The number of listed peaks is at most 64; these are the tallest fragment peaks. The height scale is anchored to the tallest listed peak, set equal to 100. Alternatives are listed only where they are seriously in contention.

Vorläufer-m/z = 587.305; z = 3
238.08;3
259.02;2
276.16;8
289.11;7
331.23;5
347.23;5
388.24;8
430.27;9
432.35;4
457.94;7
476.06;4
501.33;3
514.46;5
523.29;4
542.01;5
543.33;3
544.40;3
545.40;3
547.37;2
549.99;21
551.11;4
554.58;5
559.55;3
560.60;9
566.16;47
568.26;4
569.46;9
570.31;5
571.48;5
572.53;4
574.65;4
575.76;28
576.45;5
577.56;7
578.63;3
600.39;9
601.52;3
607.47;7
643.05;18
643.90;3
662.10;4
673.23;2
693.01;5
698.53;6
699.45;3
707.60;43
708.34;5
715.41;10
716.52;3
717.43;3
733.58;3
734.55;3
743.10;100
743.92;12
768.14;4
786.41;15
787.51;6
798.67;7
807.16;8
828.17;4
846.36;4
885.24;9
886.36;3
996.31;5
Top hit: M(ox)QAEADALKADGIVGVR (confidence 0.99)
Modified residues: oxidation on M1
Calculated mass: 1758.8934 Da
Bonds covered: 13 of 16
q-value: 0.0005
Source protein: Encapsulin nanocompartment protein Rv1762c (Rv1762c, O06797)
Observed mass: 1758.893 Da
Order not shown by the fragments: A7-L8, G15-R17
Identified fragments: 276.16 is b2 | 331.23 is y3 | 347.23 is b3 | 430.27 is y4 | 457.94 is y9^2+ | 523.29 is b10^2+ | 543.33 is y5 | 547.37 is b5 | 549.99 is y11^2+ | 600.39 is y6 | 601.52 is y6 iso1 | 607.47 is y12^2+ | 643.05 is y13^2+ | 707.60 is y14^2+ | 715.41 is y7 | 716.52 is y7 iso1 | 743.10 is y15^2+ | 786.41 is y8 | 787.51 is y8 iso1 | 807.16 is y16^2+ | 846.36 is b8

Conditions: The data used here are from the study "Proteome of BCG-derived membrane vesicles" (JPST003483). The sample was obtained from Mycobacterium tuberculosis variant bovis BCG. Recorded for this sample: strain: BCG; material: membrane vesicles; extract: SDS-PAGE in-gel tryptic digest. Peptides were generated by digestion with trypsin. MS instrument: LTQ Orbitrap Velos Pro. Fragment tolerance: 0.5 m/z.